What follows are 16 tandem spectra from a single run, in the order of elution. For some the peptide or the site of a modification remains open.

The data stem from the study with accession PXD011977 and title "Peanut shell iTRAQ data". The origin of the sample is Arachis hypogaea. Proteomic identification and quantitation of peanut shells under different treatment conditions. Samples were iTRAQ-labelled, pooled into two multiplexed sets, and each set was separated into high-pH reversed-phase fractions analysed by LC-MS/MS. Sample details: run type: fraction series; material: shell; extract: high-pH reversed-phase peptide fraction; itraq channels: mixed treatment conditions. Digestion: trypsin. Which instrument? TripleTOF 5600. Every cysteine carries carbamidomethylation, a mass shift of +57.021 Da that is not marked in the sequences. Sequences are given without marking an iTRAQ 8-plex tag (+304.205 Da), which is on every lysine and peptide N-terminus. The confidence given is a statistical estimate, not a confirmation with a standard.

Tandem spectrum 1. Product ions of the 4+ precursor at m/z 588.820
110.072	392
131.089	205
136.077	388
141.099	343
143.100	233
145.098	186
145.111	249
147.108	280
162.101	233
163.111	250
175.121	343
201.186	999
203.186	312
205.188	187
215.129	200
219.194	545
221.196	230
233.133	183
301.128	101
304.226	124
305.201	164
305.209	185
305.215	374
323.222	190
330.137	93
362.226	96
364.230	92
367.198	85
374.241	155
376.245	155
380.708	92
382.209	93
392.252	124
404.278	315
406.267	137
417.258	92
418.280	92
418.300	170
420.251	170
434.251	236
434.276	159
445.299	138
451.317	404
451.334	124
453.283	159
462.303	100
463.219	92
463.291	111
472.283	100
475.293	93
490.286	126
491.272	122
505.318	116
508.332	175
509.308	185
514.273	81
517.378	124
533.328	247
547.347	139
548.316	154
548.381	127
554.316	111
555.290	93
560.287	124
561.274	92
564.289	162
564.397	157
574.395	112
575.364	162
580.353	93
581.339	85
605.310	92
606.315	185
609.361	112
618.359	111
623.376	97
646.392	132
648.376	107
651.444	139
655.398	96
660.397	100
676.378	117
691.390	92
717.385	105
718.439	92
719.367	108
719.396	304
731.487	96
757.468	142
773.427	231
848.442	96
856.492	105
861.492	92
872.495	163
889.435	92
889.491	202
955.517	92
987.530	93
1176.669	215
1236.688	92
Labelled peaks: none
Ranked matches: no confident match

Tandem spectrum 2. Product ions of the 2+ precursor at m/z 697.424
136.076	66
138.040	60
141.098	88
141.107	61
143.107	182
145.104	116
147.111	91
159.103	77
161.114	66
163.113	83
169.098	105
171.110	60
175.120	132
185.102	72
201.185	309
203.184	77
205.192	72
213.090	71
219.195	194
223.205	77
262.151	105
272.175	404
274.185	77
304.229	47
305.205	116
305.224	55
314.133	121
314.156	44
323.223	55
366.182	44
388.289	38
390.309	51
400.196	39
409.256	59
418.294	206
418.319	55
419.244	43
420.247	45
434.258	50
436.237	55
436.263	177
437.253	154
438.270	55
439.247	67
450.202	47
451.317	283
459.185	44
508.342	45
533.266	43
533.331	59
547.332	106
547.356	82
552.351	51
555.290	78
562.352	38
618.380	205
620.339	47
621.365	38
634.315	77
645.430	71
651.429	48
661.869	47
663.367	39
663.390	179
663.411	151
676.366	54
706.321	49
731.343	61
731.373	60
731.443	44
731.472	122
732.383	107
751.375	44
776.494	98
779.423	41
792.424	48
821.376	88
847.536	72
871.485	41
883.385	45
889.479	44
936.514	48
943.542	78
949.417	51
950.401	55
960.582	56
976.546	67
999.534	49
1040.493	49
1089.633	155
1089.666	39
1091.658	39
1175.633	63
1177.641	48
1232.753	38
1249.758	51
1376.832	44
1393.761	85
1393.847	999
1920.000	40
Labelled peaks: none
Ranked matches: not identified

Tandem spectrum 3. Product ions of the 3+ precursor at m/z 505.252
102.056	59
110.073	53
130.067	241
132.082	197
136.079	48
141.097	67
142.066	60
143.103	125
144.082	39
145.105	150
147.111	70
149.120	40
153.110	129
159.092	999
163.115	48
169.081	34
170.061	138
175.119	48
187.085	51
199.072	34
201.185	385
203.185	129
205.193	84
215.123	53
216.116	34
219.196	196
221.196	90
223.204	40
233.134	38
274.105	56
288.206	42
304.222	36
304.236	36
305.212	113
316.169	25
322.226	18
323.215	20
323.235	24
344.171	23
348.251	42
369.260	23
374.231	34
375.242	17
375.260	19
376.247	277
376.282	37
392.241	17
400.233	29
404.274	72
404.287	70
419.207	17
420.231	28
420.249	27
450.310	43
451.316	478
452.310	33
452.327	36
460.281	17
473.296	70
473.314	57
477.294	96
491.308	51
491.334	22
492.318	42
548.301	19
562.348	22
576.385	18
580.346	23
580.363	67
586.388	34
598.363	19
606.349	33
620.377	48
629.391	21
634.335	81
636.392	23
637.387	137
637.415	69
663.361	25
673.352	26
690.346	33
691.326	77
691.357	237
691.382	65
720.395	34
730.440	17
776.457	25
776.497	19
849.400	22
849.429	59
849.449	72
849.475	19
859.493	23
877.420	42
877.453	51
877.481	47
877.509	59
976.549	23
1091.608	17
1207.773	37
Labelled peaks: none
Ranked matches: none found

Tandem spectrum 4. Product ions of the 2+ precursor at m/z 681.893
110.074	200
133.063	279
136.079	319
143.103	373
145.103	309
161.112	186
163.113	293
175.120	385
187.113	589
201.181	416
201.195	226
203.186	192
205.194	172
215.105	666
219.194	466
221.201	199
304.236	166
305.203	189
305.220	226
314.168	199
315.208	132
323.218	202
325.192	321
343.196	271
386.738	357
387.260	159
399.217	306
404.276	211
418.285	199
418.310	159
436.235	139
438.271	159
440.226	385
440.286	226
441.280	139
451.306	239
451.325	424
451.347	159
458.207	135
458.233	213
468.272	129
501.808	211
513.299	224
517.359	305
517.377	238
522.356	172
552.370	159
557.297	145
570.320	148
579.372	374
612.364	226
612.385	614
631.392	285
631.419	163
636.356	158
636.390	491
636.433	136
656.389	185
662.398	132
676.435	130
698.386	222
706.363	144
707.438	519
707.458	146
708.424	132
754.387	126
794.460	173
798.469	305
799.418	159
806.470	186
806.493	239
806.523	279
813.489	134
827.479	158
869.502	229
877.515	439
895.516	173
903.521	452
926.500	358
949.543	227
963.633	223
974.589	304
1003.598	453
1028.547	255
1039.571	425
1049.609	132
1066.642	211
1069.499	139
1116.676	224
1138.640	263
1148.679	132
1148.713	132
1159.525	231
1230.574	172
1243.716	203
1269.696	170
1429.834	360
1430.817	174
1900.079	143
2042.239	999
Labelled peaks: none
Ranked matches: no reliable match

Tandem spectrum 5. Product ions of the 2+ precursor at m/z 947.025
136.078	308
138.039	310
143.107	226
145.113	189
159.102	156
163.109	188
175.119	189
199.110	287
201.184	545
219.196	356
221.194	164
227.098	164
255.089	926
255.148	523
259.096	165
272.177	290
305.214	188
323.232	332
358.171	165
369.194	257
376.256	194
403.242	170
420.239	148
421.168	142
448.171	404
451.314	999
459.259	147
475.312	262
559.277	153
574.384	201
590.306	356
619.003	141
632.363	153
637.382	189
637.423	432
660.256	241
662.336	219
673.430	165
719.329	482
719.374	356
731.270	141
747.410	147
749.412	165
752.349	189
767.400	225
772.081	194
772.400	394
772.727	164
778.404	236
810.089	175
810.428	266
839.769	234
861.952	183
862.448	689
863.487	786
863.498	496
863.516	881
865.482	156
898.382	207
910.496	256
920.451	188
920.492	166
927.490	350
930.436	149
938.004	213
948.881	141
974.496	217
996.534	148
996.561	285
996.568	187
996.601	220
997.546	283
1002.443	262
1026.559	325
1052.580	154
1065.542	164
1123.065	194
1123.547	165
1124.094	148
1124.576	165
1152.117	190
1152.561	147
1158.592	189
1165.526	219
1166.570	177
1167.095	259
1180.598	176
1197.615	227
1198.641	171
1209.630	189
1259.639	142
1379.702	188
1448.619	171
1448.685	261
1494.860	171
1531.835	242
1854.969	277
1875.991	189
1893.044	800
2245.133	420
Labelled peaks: none
Ranked matches: no reliable match

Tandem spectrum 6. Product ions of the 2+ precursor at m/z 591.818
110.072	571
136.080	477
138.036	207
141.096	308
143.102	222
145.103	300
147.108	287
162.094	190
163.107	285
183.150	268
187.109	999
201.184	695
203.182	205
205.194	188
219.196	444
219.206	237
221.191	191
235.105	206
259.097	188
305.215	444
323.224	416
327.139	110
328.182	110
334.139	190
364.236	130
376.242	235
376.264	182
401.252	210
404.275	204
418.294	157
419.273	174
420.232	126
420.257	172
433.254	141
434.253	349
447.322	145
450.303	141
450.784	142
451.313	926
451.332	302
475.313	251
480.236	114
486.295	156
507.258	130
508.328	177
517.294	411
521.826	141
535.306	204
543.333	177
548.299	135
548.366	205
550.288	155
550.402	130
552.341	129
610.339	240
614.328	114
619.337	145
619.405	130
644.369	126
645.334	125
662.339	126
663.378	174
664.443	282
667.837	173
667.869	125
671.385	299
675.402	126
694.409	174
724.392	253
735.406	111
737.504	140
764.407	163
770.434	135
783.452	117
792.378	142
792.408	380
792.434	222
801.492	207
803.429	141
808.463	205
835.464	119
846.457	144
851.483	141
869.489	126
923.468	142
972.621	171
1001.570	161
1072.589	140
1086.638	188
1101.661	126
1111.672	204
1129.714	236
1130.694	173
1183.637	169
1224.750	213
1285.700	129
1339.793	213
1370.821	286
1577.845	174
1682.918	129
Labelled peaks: none
Ranked matches: no peptide assigned

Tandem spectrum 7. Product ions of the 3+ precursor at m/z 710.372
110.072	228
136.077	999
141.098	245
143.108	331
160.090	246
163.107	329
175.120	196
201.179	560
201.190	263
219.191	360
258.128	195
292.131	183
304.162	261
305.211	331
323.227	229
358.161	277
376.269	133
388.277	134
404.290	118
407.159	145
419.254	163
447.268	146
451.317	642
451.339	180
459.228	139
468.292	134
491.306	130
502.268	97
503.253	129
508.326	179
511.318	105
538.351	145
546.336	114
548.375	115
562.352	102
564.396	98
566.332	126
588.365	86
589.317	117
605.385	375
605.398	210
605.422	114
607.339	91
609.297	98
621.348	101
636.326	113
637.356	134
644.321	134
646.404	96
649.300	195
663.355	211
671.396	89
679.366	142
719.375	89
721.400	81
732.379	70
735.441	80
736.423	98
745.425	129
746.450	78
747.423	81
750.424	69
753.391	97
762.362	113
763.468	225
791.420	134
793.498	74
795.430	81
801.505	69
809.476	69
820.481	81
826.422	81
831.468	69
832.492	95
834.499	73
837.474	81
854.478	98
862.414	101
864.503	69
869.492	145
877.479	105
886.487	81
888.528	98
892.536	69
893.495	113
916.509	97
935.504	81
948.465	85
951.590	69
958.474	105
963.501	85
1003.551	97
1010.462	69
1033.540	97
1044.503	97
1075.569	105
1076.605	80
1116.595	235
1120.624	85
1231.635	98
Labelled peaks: none
Ranked matches: no confident match

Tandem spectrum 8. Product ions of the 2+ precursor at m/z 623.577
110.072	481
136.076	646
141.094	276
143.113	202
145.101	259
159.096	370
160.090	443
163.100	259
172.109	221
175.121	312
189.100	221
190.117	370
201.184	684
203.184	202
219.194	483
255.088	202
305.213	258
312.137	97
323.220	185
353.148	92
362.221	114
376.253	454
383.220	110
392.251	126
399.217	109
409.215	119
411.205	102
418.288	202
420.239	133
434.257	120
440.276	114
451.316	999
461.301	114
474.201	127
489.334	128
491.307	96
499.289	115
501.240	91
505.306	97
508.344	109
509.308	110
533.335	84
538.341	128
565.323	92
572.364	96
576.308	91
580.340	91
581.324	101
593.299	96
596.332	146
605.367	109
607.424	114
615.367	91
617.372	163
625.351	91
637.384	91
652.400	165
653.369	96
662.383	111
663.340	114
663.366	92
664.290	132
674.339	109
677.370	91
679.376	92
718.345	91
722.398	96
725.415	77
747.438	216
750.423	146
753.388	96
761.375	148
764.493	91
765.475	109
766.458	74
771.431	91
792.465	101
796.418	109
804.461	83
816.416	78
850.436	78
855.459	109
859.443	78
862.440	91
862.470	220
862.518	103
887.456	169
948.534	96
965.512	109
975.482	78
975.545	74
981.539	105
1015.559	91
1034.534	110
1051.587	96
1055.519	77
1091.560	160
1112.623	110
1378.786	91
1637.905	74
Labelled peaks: none
Ranked matches: no peptide assigned

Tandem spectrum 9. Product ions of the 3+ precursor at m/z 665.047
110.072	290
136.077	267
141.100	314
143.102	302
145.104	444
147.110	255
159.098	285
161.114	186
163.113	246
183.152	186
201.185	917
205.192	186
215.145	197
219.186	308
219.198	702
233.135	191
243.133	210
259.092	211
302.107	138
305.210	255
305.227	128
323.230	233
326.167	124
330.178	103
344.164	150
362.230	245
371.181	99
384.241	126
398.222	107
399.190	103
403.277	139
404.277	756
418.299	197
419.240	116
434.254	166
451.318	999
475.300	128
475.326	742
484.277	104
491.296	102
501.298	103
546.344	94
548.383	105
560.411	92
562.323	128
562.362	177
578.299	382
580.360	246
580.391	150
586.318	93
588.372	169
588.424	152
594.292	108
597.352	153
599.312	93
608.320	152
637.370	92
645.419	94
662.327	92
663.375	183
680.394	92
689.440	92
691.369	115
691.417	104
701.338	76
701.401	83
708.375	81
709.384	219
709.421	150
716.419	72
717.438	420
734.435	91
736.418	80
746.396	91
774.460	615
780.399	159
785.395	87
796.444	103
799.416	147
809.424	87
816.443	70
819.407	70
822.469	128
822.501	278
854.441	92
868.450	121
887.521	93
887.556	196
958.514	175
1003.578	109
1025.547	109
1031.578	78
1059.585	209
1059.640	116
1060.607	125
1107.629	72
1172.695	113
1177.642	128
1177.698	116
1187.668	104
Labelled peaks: 451.318 y1 +K; 580.360 y2 +E; 822.501 y4 +LE; 404.277 b1 +V; 475.326 b2 +A; 717.438 b4 +LE; 774.460 b5 +G; 887.556 b6 +I; 560.411 a3; 305.210 cleaved tag
Ranked matches:
  VALEGINGILEEK [fairly high, 85%]
Share of listed intensity explained: 24%; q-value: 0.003; Order not fixed by the main ion series: L3-E4, N7-I9, L10-E11

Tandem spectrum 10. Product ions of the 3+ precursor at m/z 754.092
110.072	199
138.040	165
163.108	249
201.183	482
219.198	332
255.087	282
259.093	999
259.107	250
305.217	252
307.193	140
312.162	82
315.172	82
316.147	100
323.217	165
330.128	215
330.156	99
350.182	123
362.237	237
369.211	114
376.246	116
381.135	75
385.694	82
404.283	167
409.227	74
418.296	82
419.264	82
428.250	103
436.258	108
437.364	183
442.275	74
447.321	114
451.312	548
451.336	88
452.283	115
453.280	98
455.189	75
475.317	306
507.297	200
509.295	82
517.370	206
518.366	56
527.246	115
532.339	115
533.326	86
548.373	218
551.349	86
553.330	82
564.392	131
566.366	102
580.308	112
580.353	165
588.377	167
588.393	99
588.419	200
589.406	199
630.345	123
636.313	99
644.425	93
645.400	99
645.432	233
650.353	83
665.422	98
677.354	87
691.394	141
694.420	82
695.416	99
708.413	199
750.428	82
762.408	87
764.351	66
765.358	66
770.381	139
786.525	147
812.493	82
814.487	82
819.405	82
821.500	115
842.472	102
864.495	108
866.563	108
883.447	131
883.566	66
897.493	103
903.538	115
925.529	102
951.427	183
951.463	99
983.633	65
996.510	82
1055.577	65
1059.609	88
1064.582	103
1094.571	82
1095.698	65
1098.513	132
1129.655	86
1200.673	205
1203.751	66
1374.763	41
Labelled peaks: none
Ranked matches: unidentified

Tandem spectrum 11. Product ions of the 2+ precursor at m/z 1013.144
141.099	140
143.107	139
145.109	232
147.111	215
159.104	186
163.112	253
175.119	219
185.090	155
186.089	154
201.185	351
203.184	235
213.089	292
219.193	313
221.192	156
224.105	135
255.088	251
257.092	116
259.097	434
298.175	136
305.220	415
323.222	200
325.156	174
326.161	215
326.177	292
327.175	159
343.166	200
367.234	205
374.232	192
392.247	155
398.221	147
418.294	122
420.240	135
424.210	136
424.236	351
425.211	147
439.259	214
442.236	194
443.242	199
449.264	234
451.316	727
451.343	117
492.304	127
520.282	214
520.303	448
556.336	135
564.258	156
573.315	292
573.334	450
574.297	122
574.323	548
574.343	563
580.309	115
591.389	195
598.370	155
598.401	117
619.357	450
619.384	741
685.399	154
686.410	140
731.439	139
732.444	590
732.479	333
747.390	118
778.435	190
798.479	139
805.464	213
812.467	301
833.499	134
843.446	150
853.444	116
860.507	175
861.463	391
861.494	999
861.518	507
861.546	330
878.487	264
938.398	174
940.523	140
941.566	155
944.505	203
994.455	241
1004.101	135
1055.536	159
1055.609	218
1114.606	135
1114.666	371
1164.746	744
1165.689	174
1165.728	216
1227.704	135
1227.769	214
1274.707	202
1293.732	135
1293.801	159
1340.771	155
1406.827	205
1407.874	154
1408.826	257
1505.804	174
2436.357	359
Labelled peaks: 451.316 y1 +K; 1164.746 y5; 1293.801 y6 +E; 520.303 b2 +QS; 619.384 b3 +V; 732.444 b4 +I; 861.494 b5 +E; 1055.609 b7 +PP; 940.523 b6-H2O; 492.304 a2; 833.499 a5
Ranked matches:
  QSVIEPPKSK [low, 55%]

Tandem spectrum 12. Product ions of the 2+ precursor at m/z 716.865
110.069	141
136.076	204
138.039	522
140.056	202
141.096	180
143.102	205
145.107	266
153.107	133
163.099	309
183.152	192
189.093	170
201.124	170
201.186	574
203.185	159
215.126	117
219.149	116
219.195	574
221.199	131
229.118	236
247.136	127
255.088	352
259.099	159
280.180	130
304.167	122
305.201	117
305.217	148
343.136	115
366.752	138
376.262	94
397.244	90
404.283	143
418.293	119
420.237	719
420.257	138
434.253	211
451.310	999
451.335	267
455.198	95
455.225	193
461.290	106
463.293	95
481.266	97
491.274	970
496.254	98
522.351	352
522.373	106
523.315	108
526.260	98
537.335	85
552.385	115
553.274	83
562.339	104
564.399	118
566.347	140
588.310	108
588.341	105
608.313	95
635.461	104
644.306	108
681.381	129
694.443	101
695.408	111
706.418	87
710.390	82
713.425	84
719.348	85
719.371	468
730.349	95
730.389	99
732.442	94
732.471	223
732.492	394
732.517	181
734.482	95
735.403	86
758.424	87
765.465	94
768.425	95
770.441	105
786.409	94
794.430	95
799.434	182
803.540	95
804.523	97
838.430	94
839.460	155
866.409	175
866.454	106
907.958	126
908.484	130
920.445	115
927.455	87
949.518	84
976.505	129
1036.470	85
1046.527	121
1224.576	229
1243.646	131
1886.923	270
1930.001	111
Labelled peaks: none
Ranked matches: not identified

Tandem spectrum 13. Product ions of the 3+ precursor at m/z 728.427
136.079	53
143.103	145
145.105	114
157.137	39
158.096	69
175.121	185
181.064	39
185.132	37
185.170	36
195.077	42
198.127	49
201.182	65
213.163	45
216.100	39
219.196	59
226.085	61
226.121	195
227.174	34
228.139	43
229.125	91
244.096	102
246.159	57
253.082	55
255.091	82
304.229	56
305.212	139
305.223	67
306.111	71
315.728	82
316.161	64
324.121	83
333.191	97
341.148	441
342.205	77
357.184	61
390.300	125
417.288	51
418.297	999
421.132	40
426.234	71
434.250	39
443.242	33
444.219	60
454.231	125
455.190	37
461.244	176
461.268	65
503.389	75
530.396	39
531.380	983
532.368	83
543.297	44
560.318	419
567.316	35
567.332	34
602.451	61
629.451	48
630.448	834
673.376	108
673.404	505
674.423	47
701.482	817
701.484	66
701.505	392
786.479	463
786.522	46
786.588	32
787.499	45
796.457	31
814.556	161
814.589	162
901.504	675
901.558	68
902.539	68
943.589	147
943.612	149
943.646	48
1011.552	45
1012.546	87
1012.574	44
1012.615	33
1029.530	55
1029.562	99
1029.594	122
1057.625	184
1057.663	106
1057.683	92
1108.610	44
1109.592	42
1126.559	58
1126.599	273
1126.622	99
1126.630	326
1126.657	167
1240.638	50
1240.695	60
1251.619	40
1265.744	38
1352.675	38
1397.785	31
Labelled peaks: 175.121 y1 +R; 246.159 y2 +A; 333.191 y3 +S; 461.244 y4 +Q; 560.318 y5 +V; 673.404 y6 +I; 786.479 y7 +I; 901.504 y8 +D; 1029.562 y9 +Q; 1126.622 y10 +P; 418.297 b1 +I; 531.380 b2 +I; 630.448 b3 +V; 701.484 b4 +A; 814.556 b5 +I; 943.612 b6 +E; 1057.663 b7 +N; 1397.785 b10 +PQD; 316.161 y3-NH3; 443.242 y4-H2O; 444.219 y4-NH3; 543.297 y5-NH3; 1011.552 y9-H2O; 1012.546 y9-NH3; 1108.610 y10-H2O; 1109.592 y10-NH3; 1352.675 y12-NH3; 1265.744 b9-NH3; 390.300 a1; 503.389 a2; 602.451 a3; 227.174 internal II; 454.231 internal IENP; 455.190 internal NPQD; 567.316 internal PQDII; 305.212 cleaved tag
Ranked matches:
  IIVAIENPQDIIVQSAR [fairly high, 90%]
Share of listed intensity explained: 53%; Order not fixed by the main ion series: none

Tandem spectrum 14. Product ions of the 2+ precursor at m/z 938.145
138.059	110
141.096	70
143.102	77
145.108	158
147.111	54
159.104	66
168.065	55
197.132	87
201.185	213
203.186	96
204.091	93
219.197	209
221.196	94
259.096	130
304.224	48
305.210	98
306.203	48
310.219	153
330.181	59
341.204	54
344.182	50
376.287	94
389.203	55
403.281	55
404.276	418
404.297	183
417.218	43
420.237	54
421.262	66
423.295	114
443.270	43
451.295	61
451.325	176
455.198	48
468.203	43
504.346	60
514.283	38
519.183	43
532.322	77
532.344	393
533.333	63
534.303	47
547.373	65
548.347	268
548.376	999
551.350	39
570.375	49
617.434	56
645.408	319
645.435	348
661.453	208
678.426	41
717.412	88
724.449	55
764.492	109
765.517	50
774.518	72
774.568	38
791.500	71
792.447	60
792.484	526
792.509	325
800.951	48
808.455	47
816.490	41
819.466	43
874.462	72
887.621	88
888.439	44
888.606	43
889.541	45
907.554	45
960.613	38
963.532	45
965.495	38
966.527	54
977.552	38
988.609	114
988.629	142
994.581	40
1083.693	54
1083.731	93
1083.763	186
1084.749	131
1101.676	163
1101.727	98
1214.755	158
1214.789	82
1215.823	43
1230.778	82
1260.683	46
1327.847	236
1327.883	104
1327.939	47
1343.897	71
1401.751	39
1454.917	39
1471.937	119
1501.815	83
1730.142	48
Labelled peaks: 451.325 y1 +K; 548.376 y2 +P; 661.453 y3 +L; 1343.897 y6 +HKL; 532.344 b2 +AR; 1101.727 b4 +HK; 551.350 b4 2+; 1214.789 b5 +L; 1327.883 b6 +L; 1083.693 b4-H2O; 504.346 a2; 305.210 cleaved tag
Ranked matches:
  ARHKLLPK [low, 50%]

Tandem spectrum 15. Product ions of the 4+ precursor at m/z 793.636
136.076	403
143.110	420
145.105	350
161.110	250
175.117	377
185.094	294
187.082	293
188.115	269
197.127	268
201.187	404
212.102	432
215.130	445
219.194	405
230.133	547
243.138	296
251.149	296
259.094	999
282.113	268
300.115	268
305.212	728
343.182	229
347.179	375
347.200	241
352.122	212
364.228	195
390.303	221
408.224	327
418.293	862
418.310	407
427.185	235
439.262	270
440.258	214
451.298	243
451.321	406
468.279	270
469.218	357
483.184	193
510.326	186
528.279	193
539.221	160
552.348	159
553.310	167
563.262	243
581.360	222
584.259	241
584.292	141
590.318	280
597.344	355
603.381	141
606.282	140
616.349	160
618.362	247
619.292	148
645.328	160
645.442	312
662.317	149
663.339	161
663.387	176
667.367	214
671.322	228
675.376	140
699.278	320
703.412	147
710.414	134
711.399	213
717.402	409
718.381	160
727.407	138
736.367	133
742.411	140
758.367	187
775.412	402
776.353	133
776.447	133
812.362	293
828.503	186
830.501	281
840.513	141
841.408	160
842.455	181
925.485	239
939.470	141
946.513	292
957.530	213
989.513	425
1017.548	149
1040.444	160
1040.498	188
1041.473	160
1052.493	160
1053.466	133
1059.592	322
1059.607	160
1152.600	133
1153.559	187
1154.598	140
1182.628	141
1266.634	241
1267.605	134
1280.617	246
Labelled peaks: none
Ranked matches: unidentified

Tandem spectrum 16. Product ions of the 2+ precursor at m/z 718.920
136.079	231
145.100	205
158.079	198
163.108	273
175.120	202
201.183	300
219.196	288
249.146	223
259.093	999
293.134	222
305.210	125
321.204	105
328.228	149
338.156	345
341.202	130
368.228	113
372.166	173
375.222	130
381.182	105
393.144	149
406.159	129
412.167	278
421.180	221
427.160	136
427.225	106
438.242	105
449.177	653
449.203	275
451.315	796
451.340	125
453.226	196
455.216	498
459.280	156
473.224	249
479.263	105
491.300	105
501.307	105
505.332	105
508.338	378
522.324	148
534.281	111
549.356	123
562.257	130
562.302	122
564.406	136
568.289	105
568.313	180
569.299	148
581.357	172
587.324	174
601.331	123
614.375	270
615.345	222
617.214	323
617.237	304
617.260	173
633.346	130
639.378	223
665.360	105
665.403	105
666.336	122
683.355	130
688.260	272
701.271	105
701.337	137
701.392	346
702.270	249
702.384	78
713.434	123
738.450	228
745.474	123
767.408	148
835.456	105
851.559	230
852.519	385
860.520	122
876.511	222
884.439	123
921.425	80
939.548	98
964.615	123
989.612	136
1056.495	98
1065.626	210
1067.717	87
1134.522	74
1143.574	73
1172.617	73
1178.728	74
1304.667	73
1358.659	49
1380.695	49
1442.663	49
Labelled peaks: none
Ranked matches: no confident match